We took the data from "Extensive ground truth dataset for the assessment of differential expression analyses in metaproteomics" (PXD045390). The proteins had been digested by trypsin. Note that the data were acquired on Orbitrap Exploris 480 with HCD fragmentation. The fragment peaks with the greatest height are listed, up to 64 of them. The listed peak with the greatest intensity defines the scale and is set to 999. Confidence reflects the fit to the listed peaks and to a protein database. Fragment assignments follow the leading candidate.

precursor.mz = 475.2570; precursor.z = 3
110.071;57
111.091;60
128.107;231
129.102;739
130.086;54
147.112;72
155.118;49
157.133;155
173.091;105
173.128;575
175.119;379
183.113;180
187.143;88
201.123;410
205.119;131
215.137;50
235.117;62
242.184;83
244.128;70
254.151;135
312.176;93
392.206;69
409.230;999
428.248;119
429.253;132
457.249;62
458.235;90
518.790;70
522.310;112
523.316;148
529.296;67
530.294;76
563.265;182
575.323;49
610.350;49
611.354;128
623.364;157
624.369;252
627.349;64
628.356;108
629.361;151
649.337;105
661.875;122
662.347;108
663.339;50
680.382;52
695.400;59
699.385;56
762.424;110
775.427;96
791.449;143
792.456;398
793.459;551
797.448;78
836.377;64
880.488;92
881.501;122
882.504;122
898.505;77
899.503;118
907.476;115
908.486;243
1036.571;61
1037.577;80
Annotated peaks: 147.11 -> y(1), 563.27 -> y(5), 662.35 -> y(6), 775.43 -> y(7), 530.29 -> y(10)++, 649.34 -> b(7), 762.42 -> b(8), 130.09 -> y(1)-NH3, 129.10 -> a(2), 110.07 -> imm(H)
Sequence: VGAHNVALVTGEEK
Certainty: fairly confident
Modifications: none
Molecular formula: C61H102N18O21
Monoisotopic mass: 1422.7467 Da
Mass error: +1.7 ppm
Bonds covered: 5 of 13
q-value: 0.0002
Measured neutral mass: 1422.749 Da
Order taken from the database: V1-H4, N5-A7, T10-E13